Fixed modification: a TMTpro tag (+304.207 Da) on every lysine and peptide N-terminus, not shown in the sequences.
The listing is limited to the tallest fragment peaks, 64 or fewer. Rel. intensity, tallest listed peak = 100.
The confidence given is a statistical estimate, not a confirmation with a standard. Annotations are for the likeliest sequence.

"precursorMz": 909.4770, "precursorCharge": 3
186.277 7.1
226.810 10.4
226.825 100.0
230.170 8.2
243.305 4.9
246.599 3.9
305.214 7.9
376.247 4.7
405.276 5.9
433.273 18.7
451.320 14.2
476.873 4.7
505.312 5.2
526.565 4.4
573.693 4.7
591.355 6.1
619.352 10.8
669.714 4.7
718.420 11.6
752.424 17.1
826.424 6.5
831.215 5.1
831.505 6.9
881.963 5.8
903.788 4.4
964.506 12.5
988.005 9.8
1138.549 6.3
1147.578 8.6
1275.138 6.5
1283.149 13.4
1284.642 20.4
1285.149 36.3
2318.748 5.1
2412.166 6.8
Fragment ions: y1 451.32, y3 752.42, y5 964.51, y11++ 826.42, y16++ 1147.58, b1 433.27, b2 619.35, b3 718.42, b4 831.51, b12++ 881.96, b14++ 988.01, b16++ 1138.55, a1 405.28, a2 591.36, whole tag 305.21
Top candidate: QWVIEDNFVNGRPDWDK 99%
PTMs: only the fixed ones
Chemical formula: C112[13C]14H186N28[15N]4O35
Calculated mass: 2725.4109 Da
Mass error: -0.7 ppm
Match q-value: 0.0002

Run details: Digestion: trypsin. Instrument | Orbitrap Fusion Lumos.